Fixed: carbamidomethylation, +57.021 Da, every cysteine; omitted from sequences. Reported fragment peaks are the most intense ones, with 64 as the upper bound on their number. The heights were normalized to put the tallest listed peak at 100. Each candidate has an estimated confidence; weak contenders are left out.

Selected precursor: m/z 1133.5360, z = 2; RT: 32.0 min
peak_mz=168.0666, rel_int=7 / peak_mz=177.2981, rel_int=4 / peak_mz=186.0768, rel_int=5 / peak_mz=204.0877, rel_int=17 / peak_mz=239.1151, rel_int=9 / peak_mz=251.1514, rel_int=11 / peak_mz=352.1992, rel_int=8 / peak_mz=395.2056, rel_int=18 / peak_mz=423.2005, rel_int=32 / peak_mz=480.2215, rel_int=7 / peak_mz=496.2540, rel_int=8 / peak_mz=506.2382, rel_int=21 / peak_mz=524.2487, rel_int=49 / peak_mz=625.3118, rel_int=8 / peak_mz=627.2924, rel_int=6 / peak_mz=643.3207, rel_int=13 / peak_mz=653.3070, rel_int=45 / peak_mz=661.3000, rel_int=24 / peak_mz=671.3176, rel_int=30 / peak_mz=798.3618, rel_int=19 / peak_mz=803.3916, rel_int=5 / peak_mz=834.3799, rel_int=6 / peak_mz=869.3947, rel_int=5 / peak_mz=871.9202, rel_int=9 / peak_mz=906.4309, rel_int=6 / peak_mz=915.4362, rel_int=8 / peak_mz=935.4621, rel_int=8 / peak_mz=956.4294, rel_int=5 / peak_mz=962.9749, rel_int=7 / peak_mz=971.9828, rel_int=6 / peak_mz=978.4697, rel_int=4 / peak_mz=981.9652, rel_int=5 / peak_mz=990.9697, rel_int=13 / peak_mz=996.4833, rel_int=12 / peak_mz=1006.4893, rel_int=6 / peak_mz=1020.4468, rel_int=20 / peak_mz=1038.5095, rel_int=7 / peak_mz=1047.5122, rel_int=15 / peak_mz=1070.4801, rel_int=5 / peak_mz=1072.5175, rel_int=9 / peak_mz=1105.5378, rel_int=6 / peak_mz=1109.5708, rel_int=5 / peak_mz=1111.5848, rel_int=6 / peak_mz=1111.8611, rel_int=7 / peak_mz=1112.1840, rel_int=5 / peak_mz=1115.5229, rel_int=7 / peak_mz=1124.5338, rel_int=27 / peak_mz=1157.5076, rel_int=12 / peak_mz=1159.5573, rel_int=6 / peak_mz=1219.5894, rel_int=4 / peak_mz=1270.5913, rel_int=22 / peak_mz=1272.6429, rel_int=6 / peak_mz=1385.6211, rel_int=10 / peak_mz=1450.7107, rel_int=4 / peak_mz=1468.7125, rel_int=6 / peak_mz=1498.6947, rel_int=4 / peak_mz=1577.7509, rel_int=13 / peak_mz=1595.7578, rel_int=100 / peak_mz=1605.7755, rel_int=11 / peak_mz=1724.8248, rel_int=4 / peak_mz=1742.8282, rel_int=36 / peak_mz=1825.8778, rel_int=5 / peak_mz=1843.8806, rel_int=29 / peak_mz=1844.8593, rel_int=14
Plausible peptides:
#1 GDIHTFPLDLSNSAHHSLSSM | 99%
Modified residues: none
Error: +4.0 ppm
Explained intensity: 81%
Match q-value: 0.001
Precursor neutral mass: 2265.057 Da
Peptide ends: one end was not made by the enzyme
Assignments: 661.3000 y6, 798.3618 y7, 869.3947 y8, 956.4294 y9, 1070.4801 y10, 1157.5076 y11, 1270.5913 y12, 1385.6211 y13, 1498.6947 y14, 1595.7578 y15, 1843.8806 y17, 990.9697 y18^2, 1047.5122 y19^2, 423.2005 b4, 524.2487 b5, 671.3176 b6, 996.4833 b9, 1109.5708 b10, 1468.7125 b14, 1605.7755 b15, 803.3916 b15^2, 1742.8282 b16, 871.9202 b16^2, 915.4362 b17^2, 971.9828 b18^2, 1577.7509 y15-H2O, 1825.8778 y17-H2O, 981.9652 y18-H2O^2, 1038.5095 y19-H2O^2, 506.2382 b5-H2O, 653.3070 b6-H2O, 978.4697 b9-H2O, 1450.7107 b14-H2O, 1724.8248 b16-H2O, 906.4309 b17-H2O^2, 962.9749 b18-H2O^2, 1006.4893 b19-H2O^2, 395.2056 a4, 496.2540 a5, 643.3207 a6, 1124.5338 prec-H2O^2, 239.1151 internal HT, 251.1514 internal IH, 352.1992 internal IHT

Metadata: This sample is of Equus caballus origin. Sample details: material: airway mucus from bronchoalveolar lavage fluid; extract: Alcian Blue precipitated mucus pellet, FASP tryptic digest. Cleaved with trypsin. Tandem mass spectra were obtained on Q Exactive HF by means of HCD fragmentation.